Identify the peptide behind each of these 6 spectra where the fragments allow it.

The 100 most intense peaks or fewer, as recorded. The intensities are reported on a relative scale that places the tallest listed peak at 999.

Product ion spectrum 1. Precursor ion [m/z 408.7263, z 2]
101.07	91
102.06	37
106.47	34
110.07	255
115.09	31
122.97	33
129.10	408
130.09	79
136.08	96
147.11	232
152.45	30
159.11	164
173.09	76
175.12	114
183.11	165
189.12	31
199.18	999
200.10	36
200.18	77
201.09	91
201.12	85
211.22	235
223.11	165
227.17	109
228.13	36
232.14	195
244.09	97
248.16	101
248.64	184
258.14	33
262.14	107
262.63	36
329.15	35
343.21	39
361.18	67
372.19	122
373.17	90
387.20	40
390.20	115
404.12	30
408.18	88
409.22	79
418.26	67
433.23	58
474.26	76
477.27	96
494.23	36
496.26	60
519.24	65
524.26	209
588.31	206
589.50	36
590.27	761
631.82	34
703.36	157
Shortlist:
1. LIAEQDK | 0.98
Calculated mass: 815.4389 Da | Error: -1.0 ppm | Backbone bonds with an ion: 6 of 6 | From protein: Uncharacterized protein YdcI (ydcI, O31489) | Protein's organism: Bacillus subtilis | Precursor neutral mass: 815.438 Da
Fragment matches: imm(Q) at 101.07, imm(E) at 102.06, y1-H2O at 129.10, y1-NH3 at 130.09, y1 at 147.11, internal AE-CO at 173.09, a2 at 199.18, a2 13C at 200.18, internal AE at 201.09, b2 at 227.17, internal QD at 244.09, y2 at 262.14, internal AEQ at 329.15, y3-H2O at 372.19, y3-NH3 at 373.17, y3 at 390.20, y4 at 519.24, y5 at 590.27, y6 at 703.36

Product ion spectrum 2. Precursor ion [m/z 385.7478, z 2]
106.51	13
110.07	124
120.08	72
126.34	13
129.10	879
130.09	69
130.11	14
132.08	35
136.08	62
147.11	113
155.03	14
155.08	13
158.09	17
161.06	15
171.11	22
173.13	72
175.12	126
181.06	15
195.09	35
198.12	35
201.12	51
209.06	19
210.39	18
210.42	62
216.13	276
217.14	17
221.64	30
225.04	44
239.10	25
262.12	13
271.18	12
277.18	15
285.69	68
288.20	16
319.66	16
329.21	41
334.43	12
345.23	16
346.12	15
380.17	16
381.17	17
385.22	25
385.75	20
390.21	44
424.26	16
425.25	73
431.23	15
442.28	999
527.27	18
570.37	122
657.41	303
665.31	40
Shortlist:
1. ISKPGLR | 0.98
Calculated mass: 769.4810 Da | Error: +0.0 ppm | Backbone bonds with an ion: 6 of 6 | From protein: Small ribosomal subunit protein uS8 (rpsH, P12879) | Protein's organism: Bacillus subtilis | Precursor neutral mass: 769.481 Da
Fragment matches: internal PG at 155.08, y1-NH3 at 158.09, internal GL at 171.11, a2 at 173.13, y1 at 175.12, internal SK-H2O at 198.12, b2 at 201.12, internal SK at 216.13, internal SK 13C at 217.14, y4²⁺ at 221.64, y2-NH3 at 271.18, y5-NH3²⁺ at 277.18, y5²⁺ at 285.69, y2 at 288.20, y6²⁺ at 329.21, y3 at 345.23, precursor²⁺ at 385.75, y4-H2O at 424.26, y4-NH3 at 425.25, y4 at 442.28, y5 at 570.37, y6 at 657.41

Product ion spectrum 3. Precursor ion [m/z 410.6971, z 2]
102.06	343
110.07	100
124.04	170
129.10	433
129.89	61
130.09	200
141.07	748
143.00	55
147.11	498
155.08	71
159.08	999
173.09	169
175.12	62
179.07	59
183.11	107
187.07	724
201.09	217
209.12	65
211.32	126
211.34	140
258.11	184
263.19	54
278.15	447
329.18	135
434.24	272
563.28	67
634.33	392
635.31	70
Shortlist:
1. GEAEGVMK | 0.90
Calculated mass: 819.3797 Da | Error: -0.0 ppm | Backbone bonds with an ion: 5 of 7 | From protein: GMP synthase [glutamine-hydrolyzing] (guaA, P29727) | Protein's organism: Bacillus subtilis | Precursor neutral mass: 819.380 Da
Fragment matches: imm(E) at 102.06, y1-H2O at 129.10, y1-NH3 at 130.09, y1 at 147.11, a2 at 159.08, internal EA-CO at 173.09, b2 at 187.07, internal EA at 201.09, y4-NH3²⁺ at 209.12, b3 at 258.11, y2 at 278.15, y4 at 434.24, y5 at 563.28, y6 at 634.33

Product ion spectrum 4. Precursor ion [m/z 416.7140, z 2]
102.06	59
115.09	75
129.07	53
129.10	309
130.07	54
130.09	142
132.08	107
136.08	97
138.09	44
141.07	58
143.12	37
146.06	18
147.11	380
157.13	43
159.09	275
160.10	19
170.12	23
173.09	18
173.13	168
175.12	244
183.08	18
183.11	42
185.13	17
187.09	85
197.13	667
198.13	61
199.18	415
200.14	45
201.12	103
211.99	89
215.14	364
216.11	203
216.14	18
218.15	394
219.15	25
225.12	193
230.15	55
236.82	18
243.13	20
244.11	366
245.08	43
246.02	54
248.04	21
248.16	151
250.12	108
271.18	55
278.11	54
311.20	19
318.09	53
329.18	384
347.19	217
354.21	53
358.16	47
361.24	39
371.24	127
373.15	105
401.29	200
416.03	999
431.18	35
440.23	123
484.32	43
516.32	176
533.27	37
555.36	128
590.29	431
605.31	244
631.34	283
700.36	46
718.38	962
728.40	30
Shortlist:
1. ELGWEAK | 0.90
Calculated mass: 831.4127 Da | Error: +0.9 ppm | Backbone bonds with an ion: 5 of 6 | From protein: UDP-glucose 4-epimerase (galE, P55180) | Protein's organism: Bacillus subtilis | Precursor neutral mass: 831.413 Da
Fragment matches: a1 at 102.06, y1-H2O at 129.10, y1-NH3 at 130.09, y1 at 147.11, imm(W) at 159.09, imm(W) 13C at 160.10, y2-H2O at 200.14, y2-NH3 at 201.12, a2 at 215.14, y2 at 218.15, y2 13C at 219.15, b2-H2O at 225.12, b2 at 243.13, y3-H2O at 329.18, y3 at 347.19, internal GWE at 373.15, y4 at 533.27, y5 at 590.29

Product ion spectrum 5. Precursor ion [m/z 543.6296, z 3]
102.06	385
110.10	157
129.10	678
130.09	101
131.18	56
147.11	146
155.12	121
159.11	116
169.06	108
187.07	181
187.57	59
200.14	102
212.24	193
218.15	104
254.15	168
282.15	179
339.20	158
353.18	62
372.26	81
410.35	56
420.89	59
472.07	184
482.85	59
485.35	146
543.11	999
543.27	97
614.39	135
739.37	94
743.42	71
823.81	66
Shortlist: unidentified
Precursor neutral mass: 1627.867 Da

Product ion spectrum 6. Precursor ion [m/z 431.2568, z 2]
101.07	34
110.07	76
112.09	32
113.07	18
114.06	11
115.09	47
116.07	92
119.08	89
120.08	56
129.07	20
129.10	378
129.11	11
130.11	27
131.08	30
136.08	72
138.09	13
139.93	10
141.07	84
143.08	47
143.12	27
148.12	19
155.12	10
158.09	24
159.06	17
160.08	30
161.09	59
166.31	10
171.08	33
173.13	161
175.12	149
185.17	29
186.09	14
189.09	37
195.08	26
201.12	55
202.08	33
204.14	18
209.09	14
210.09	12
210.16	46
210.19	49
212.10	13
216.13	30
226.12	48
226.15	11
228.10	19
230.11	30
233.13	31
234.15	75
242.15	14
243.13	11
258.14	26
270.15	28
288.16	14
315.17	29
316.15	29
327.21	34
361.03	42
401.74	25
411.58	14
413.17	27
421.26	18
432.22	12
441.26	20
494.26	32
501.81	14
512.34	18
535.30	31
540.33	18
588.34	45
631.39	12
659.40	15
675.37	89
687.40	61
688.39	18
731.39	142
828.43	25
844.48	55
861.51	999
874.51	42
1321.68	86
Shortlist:
1. IGRNVFR | 0.55
Precursor neutral mass: 860.499 Da
Fragment matches: imm(R-NH3) at 112.09, imm(F) at 120.08, imm(R) at 129.11, a2 at 143.12, y1-NH3 at 158.09, y1 at 175.12, b3 at 327.21, y3 at 421.26, b4 at 441.26, y4 at 535.30, b5 at 540.33, a6 at 659.40, b6 at 687.40, y6-NH3 at 731.39, precursor at 861.51

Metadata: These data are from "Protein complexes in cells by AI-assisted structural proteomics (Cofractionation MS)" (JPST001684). Material from Bacillus subtilis subsp. subtilis str. 168 was analysed. Digested with trypsin. These spectra were measured on Q Exactive.